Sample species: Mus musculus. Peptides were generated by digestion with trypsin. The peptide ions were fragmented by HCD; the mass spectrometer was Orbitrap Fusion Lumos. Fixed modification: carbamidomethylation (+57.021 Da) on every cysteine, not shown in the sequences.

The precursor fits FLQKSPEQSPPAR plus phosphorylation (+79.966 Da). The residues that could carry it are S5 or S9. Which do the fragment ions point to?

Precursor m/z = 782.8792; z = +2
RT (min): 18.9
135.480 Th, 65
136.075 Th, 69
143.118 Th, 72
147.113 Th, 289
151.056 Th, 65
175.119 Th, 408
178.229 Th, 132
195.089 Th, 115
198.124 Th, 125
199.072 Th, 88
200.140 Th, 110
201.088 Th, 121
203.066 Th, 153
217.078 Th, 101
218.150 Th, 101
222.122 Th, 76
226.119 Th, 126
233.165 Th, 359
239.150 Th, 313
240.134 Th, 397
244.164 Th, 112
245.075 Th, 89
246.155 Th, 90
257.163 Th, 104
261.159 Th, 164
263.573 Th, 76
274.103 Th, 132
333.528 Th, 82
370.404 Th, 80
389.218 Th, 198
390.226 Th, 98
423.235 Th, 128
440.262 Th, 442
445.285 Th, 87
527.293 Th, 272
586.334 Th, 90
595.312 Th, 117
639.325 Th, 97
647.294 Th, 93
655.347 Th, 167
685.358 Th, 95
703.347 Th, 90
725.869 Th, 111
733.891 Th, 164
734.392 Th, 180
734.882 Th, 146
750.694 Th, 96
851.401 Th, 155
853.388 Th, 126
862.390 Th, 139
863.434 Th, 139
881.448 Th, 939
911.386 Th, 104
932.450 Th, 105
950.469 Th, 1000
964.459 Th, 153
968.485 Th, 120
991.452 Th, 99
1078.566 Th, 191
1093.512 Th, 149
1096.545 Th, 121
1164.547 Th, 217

Putting the modification on S5 matches y5 at 527.293, y6 at 655.347 and y8 at 881.448; putting it on S9 does not. site: S5 | peptide: FLQKS(+79.97)PEQSPPAR.

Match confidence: 0.99
Fragment matches: 175.119 y1 | 233.165 a2 | 246.155 y2 | 257.163 QK internal | 261.159 b2 | 389.218 b3 | 423.235 y4-NH3 | 440.262 y4 | 527.293 y5 | 586.334 b5-H3PO4 | 655.347 y6 | 733.891 p-H3PO4²⁺ | 734.392 p-H3PO4²⁺ isotope | 863.434 y8-H2O | 881.448 y8 | 950.469 y9-H3PO4 | 1078.566 y10-H3PO4